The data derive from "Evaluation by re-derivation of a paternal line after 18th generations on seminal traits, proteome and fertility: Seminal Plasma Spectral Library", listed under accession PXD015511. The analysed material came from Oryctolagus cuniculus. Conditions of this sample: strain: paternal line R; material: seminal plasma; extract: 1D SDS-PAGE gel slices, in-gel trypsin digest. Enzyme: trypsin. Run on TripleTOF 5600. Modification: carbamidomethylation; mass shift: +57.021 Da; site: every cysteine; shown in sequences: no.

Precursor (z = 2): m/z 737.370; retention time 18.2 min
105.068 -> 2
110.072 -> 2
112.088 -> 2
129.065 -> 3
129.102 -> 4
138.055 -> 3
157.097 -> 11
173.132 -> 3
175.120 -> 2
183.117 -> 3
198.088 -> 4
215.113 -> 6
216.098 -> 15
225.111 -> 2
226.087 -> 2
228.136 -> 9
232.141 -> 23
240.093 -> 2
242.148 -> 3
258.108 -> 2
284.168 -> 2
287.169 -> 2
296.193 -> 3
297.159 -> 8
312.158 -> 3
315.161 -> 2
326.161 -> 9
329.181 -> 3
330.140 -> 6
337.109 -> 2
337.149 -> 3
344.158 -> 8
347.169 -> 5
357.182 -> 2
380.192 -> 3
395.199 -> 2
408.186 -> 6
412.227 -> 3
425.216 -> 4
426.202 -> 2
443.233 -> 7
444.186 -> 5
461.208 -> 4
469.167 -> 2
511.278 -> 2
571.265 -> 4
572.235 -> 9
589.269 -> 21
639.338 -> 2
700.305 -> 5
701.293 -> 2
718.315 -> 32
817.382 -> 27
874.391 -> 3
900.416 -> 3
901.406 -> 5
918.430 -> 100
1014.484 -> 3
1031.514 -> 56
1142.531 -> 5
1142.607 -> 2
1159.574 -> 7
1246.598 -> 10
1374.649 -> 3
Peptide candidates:
#1 VGASQITVEQNDGR 0.99
Explained intensity: 81%
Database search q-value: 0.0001
Source protein: Pancreatic triacylglycerol lipase (PNLIP, Q02157)
Position in protein: 431-444
Neutral mass: 1472.725 Da
Order not fixed by the main ion series: none
Marked peaks: Imm-R-NH3 at 112.09, GA internal at 129.07, a2 at 129.10, b2 at 157.10, y1 at 175.12, SQ-H2O internal at 198.09, y2-NH3 at 215.11, SQ internal at 216.10, b3 at 228.14, y2 at 232.14, EQ internal at 258.11, b4-H2O at 297.16, SQI internal at 329.18, y3-NH3 at 330.14, GASQ internal at 344.16, y3 at 347.17, b5-H2O at 425.22, b5-NH3 at 426.20, y4-NH3 at 444.19, y4 at 461.21, y5-H2O at 571.27, y5 at 589.27, y6-H2O at 700.31, y6-NH3 at 701.29, y6 at 718.32, y7 at 817.38, y8-H2O at 900.42, y8-NH3 at 901.41, y8 at 918.43, y9-NH3 at 1014.48, y9 at 1031.51, y10 at 1159.57, y11 at 1246.60, y13 at 1374.65